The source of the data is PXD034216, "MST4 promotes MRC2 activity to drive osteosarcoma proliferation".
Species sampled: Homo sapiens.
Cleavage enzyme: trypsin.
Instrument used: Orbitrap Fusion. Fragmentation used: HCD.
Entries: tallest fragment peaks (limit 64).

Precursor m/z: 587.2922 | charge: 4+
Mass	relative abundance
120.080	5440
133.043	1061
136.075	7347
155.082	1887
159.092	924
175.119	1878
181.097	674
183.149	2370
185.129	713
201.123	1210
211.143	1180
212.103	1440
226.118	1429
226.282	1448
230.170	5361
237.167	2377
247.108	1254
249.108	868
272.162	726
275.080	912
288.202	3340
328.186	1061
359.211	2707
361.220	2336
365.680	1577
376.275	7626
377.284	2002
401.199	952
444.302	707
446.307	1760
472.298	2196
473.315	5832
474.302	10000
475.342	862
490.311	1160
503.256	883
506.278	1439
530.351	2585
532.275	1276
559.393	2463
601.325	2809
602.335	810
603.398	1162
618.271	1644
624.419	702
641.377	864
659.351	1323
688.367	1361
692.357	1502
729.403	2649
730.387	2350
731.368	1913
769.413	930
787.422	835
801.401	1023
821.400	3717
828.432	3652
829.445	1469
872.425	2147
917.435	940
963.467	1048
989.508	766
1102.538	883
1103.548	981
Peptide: [TMT6plex]-DQQEAALVDMVNDGVEDLR
Conf.: 90%
Theoretical neutral mass: 2345.1372 Da | Residues the ladder does not order: D1-Q3, E4-A5, L7-V11, N12-D13, G14-V15, E16-D17
Annotated peaks: 175.119 [y1], 288.202 [y2], 532.275 [y4], 688.367 [y6], 917.435 [y8], 601.325 [b3], 801.401 [b5], 872.425 [b6], 230.170 [intact tag]